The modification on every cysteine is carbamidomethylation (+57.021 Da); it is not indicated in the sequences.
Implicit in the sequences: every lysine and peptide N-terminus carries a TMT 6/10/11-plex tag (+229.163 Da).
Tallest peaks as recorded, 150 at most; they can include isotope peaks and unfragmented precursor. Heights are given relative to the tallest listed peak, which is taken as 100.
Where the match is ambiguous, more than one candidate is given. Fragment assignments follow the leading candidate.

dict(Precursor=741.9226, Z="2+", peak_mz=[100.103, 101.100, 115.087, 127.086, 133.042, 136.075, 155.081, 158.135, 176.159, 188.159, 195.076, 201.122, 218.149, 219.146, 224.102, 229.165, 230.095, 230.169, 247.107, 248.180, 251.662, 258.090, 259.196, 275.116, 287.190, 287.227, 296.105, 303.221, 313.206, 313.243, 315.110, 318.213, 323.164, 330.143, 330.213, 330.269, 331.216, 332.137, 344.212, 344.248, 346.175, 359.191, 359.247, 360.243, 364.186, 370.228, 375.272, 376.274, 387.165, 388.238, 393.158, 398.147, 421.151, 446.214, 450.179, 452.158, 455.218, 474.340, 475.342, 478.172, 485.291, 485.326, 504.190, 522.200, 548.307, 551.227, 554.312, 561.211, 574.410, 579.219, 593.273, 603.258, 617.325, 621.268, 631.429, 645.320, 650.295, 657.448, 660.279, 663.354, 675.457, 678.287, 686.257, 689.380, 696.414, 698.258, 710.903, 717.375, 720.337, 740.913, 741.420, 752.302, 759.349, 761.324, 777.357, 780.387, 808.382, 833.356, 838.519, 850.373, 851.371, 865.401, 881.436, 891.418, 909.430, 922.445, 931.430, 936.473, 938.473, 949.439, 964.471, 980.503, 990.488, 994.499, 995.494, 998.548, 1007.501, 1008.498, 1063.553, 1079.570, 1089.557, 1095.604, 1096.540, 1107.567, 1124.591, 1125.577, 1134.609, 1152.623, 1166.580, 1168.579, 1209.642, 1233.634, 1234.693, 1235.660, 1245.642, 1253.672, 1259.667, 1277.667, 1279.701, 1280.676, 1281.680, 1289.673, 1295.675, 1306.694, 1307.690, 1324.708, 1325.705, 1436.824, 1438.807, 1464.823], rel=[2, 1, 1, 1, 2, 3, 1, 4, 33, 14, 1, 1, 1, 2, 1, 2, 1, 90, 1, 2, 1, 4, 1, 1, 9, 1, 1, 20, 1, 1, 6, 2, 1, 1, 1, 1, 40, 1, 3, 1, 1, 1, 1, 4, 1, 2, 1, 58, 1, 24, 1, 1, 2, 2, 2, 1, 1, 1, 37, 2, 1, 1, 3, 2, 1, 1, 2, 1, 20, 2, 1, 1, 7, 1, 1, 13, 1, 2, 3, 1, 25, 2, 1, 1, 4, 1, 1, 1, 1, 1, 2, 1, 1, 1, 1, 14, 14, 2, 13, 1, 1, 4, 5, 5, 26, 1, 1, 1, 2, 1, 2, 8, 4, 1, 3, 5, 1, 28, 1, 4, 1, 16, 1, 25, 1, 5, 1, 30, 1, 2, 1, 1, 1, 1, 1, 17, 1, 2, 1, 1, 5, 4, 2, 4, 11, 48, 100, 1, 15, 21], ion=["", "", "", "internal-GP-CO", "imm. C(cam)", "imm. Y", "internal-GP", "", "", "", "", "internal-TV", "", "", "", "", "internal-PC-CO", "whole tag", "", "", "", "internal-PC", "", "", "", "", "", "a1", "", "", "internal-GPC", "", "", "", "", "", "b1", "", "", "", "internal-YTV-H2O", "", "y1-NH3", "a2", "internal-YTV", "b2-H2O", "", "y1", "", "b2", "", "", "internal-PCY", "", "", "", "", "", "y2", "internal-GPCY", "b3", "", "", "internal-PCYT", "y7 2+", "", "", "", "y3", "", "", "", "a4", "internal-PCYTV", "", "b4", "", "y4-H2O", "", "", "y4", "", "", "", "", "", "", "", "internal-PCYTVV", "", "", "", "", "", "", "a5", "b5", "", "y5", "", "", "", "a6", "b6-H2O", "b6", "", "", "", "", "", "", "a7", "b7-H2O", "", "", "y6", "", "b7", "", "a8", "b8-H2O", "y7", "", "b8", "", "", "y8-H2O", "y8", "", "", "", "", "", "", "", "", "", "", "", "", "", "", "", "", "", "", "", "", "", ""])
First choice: TGPCYTVVK
Probability: 99%
Mods: only the fixed ones
Theoretical neutral mass: 1481.8318 Da
Error: -0.8 ppm
Explained intensity: 59%
Bonds covered: 8 of 8
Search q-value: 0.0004
Protein match: EGF-like domain-containing protein (NEMVEDRAFT_v1g24372, A7SBY7)
Protein positions: 129-137
Taxon: Nematostella vectensis
Observed mass: 1481.831 Da
Order taken from the database: none

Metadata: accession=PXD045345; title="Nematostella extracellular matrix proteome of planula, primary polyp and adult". This sample is of Nematostella vectensis origin. Experimental condition: material: decellularized mesoglea (extracellular matrix). The peptides result from digestion with trypsin. These spectra were measured on Q Exactive.